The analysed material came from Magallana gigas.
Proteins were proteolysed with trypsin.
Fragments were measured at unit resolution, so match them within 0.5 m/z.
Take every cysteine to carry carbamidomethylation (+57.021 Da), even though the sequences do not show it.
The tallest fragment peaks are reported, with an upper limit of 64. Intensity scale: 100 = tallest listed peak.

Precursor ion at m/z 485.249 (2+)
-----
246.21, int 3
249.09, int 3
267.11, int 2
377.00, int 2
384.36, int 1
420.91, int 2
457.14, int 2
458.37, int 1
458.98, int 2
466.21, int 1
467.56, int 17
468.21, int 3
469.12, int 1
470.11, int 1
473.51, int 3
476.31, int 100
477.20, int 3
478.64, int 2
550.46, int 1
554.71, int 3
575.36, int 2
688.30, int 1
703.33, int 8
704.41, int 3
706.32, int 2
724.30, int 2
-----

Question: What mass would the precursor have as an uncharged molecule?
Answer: The neutral mass is 968.483 Da, from (m/z − 1.00728) × 2.

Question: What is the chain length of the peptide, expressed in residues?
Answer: The peptide has 9 residues.

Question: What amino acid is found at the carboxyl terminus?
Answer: Lysine, K.

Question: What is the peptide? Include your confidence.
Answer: EHGAVTEVK
Estimated confidence: probable, 90%

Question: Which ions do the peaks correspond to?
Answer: 246.21 y2 | 703.33 y7 | 267.11 b2 | 724.30 b7 | 249.09 b2-H2O | 706.32 b7-H2O | 704.41 y7 iso1

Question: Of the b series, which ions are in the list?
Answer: b2 and b7.

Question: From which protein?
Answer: Cathepsin F (A0A8W8HQB4), residues 542 to 550; it is shared, with other genes numbering 6.

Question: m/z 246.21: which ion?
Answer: The ion observed at m/z 246.21 is y2. It represents the last 2 residues (VK), charge 1+.

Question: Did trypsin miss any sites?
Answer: No.